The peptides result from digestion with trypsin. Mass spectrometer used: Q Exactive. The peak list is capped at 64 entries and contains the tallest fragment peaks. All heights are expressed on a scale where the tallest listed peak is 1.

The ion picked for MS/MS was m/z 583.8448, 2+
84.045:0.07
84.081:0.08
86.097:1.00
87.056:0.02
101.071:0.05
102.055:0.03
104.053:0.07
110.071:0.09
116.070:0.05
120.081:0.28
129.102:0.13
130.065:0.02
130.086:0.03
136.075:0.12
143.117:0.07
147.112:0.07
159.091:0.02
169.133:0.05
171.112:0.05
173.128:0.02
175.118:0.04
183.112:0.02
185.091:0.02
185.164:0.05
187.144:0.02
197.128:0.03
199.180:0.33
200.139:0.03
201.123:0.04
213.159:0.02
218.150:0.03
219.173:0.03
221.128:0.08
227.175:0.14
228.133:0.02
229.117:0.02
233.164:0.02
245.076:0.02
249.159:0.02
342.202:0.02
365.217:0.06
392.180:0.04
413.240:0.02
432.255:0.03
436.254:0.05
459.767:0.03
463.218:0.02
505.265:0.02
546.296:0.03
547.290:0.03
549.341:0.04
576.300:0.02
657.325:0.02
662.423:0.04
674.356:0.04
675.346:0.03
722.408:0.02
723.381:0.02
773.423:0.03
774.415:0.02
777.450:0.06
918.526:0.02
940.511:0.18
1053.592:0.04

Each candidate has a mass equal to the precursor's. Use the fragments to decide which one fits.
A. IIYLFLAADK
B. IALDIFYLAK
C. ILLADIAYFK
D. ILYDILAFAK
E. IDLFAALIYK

Pick D, ILYDILAFAK.

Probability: 0.99
Identified fragments:
86.10 Imm-L/I
199.18 a2+
120.08 Imm-F
940.51 y8+
227.18 b2+
129.10 y1-H2O+
136.08 Imm-Y
84.08 Imm-K-NH3
147.11 y1+
777.45 y7+
365.22 y3+
436.25 y4+
549.34 y5+
662.42 y6+
1053.59 y9+
201.12 y2-NH3+
392.18 LYD internal
130.09 y1-NH3+
200.14 y2-H2O+
218.15 y2+
413.24 DILA internal
229.12 DI internal
342.20 DIL internal
505.27 b4+